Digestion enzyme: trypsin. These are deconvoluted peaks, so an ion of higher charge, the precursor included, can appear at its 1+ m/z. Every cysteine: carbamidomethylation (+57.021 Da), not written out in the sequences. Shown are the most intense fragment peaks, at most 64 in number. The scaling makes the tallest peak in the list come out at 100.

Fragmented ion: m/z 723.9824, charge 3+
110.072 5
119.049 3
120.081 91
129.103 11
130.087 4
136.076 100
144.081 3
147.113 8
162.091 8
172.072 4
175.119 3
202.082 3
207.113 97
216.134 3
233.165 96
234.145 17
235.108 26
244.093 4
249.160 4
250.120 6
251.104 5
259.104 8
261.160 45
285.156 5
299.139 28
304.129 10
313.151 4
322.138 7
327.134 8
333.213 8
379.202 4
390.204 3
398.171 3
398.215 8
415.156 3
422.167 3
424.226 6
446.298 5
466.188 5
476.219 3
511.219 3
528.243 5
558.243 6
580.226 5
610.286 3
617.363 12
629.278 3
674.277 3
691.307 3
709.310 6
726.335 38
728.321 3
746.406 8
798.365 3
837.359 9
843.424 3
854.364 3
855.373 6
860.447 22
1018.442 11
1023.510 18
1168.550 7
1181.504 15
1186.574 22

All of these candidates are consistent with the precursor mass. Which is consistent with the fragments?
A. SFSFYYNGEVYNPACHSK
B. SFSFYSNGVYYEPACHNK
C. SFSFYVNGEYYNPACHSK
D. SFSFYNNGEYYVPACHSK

B

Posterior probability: 0.99
Annotated peaks:
imm H: 110.072
imm F: 120.081
y1-18: 129.103
y1-17: 130.087
imm Y: 136.076
y1: 147.113
NG internal: 172.072
SN internal: 202.082
a2: 207.113
b2: 235.108
YS internal: 251.104
SNG internal: 259.104
y2: 261.160
YY-28 internal: 299.139
b3-18: 304.129
b3: 322.138
YY internal: 327.134
SFY internal: 398.171
y3: 398.215
YSNG internal: 422.167
PACH internal: 466.188
y4: 558.243
PACHN internal: 580.226
y5: 629.278
y6-17: 709.310
y6: 726.335
y7-18: 837.359
y7: 855.373
y8: 1018.442
y9: 1181.504